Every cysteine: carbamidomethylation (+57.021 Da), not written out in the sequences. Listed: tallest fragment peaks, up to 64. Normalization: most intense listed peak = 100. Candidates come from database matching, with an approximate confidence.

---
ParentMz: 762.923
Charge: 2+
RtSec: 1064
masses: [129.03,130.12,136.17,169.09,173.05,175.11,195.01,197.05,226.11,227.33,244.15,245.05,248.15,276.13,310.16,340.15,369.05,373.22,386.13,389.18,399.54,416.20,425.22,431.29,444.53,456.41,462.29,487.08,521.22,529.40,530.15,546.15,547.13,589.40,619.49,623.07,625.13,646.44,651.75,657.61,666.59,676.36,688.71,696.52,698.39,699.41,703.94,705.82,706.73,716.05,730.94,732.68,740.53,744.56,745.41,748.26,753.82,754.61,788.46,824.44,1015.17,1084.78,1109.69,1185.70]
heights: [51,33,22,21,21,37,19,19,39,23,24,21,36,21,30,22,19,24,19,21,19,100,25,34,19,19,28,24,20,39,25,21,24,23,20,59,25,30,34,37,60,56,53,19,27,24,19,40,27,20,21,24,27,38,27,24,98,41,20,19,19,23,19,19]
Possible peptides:
* NPQTGKEIQIPATK, 0.99
Modifications: none
Calculated mass: 1523.8308 Da
Backbone bonds with an ion: 6 of 13
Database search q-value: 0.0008
Protein match: DNA-binding protein HU (hup, P57144)
Location: 62-75
Precursor neutral mass: 1523.831 Da
Stretches of unproven order: P2-Q3, G5-Q9, P11-A12, T13-K14
Fragment annotation: {"y1-H2O": 129.03, "b2-NH3": 195.01, "y2": 248.15, "b3": 340.15, "y4": 416.20, "y5": 529.40, "y6 or y12++": 657.61, "y13++": 705.82, "precursor-H2O++": 753.82, "y10": 1084.78, "b10": 1109.69, "y11": 1185.70}

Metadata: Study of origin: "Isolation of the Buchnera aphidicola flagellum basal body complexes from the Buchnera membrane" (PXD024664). The sample is from Buchnera aphidicola str. APS (Acyrthosiphon pisum). Conditions of this sample: strain: APS (symbiont of Acyrthosiphon pisum); material: Buchnera cells isolated from pea aphids; host: Acyrthosiphon pisum line LSR1, 4th instar. Protein digestion was performed with trypsin. Run on Orbitrap Fusion. MS2 resolution: low (0.5 m/z tolerance).